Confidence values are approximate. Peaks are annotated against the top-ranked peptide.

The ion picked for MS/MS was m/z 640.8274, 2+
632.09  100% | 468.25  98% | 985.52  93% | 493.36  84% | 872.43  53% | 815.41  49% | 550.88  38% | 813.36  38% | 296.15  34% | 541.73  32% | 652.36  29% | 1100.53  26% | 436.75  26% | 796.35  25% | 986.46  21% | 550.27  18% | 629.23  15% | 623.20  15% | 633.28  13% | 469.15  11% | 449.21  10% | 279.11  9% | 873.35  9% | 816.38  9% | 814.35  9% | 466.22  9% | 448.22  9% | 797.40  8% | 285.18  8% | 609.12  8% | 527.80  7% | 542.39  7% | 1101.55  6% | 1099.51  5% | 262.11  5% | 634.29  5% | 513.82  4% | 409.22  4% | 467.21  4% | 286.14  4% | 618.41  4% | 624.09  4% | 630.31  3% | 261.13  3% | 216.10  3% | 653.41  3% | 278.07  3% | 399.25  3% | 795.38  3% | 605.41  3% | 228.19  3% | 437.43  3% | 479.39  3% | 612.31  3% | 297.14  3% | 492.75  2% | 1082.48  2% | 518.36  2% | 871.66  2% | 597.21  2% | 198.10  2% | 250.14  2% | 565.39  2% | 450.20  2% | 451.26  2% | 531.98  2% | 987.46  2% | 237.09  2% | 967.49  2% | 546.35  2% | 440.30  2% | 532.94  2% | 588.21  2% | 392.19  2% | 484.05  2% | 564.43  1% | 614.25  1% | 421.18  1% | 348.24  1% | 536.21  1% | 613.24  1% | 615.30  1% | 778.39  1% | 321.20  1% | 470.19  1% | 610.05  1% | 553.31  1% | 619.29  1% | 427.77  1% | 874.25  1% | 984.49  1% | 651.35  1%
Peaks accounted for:
296.15: y2 +NY
409.22: y3 +L
466.22: y4 +G
629.23: y5 +Y
813.36: y7 +PS
468.25: b1 +(+304.21)-Y
652.36: b3 +PS
815.41: b4 +Y
872.43: b5 +G
985.52: b6 +L
1099.51: b7 +N
278.07: y2-H2O
279.11: y2-NH3
448.22: y4-H2O
449.21: y4-NH3
612.31: y5-NH3
795.38: y7-H2O
796.35: y7-NH3
1082.48: b7-NH3
632.09: parent-H2O(2+)
450.20: y4-NH3 M+1
469.15: b1 M+1
613.24: y5-NH3 M+1
630.31: y5 M+1
653.41: b3 M+1
814.35: y7 M+1
816.38: b4 M+1
873.35: b5 M+1
986.46: b6 M+1
Matches:
#1 (+304.21)-YPSYGLNY (very strong)
Precursor error: -0.5 ppm; Intensity explained: 62%; Bonds covered: 6 of 7; Protein: Kappa-casein (CSN3, P02668)

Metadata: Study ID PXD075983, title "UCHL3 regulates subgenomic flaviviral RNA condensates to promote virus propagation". Sample origin: Homo sapiens. The sample: strain: HEK293; material: streptavidin pulldown of cell lysate; extract: biotinylated proteins (BASU proximity labelling, streptavidin enrichment); mixed conditions: ZIKV sfRNA-BoxB or control RNA motif, Zika virus or mock infection. Protein digestion was performed with trypsin. Acquired on Q Exactive HF with CID. MS2 resolution: low (0.5 m/z tolerance).